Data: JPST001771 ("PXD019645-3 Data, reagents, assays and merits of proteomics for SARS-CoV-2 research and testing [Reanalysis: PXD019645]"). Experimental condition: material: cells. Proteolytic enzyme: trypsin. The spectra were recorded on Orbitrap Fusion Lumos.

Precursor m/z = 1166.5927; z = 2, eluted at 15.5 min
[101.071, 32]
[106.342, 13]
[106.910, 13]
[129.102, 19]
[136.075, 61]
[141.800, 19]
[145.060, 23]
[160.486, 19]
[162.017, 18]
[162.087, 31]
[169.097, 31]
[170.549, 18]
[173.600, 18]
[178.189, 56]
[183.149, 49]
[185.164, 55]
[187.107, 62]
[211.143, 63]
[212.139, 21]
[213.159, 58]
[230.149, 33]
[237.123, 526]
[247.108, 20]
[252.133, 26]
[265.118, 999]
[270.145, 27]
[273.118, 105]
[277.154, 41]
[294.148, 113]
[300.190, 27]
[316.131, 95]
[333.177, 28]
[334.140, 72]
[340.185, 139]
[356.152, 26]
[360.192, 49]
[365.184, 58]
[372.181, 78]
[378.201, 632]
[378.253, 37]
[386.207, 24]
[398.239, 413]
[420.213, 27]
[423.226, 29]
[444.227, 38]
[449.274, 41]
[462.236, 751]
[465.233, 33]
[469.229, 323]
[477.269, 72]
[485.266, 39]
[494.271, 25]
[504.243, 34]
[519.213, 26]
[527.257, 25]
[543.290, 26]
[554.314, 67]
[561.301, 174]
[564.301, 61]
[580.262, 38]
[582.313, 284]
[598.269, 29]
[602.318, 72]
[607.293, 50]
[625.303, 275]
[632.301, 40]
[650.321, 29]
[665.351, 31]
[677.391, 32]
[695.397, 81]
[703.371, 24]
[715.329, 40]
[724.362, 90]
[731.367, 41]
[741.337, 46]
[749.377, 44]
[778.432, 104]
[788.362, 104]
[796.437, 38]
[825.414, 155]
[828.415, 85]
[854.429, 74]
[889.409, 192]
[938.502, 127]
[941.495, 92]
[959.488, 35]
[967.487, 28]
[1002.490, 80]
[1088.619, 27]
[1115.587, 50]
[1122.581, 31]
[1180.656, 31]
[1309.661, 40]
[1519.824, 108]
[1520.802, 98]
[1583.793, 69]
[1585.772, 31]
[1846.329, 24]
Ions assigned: y2 +M[Oxidation]K at 294.148, y3 +A at 365.184, y4 +P at 462.236, y5 +Y at 625.303, y6 +Y at 788.362, y7 +T at 889.409, y8 +I at 1002.490, y9 +I at 1115.587, y13 at 1583.793, b2 +TY at 265.118, b3 +L at 378.201, b4 +V at 477.269, b5 +S at 564.301, b7 +GQ at 749.377, y1-H2O at 129.102, y2-CH4SO at 230.149, y4-CH4SO at 398.239, y4-H2O at 444.227, y5-CH4SO at 561.301, y6-CH4SO at 724.362, y7-CH4SO at 825.414, y11-CH4SO at 1309.661, b2-H2O at 247.108, b3-H2O at 360.192, b7-H2O at 731.367, b8-H2O at 828.415, a2 at 237.123, a4 at 449.274, int. SG at 145.060, int. PA at 169.097, int. PL-CO at 183.149, int. LV-CO at 185.164, int. VS at 187.107, int. PL at 211.143, int. LV at 213.159, int. SGQ at 273.118, int. YL at 277.154, int. LVS at 300.190, int. PAM[Oxidation] at 316.131, int. PLE at 340.185, int. PLEE at 469.229, int. PLEEI at 582.313, int. PLEEII at 695.397, imm Q at 101.071, imm Y at 136.075
Peptide: TYLVSGQPLEEIITYYPAM[Oxidation]K [99%]
Modified residues: oxidation on M19
Molecular formula: C108H166N22O33S
Theoretical neutral mass: 2331.1708 Da
Mass error: +0.0 ppm
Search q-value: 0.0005